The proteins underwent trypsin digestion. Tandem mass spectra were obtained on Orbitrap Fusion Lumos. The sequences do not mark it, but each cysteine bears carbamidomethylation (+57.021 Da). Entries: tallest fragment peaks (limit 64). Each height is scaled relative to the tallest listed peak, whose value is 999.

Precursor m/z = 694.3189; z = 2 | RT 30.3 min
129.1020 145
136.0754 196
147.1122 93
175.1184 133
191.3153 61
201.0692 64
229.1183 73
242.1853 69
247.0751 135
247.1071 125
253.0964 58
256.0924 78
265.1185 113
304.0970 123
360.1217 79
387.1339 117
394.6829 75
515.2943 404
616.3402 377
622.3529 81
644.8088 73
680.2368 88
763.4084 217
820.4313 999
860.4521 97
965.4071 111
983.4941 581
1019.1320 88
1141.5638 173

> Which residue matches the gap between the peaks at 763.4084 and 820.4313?
The step is 57.0229; glycine (G) has residue mass 57.0215 and matches it.

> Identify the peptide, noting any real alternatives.
MDGTYGFTPAATR
Probability correct: 99%

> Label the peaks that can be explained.
136.0754 [immonium Y] | 175.1184 [y1] | 247.0751 [b2] | 247.1071 [int TY-H2O] | 265.1185 [int TY] | 304.0970 [b3] | 387.1339 [b4-H2O] | 515.2943 [y5] | 616.3402 [y6] | 763.4084 [y7] | 820.4313 [y8] | 983.4941 [y9] | 1141.5638 [y11]

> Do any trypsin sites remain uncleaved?
The peptide contains none.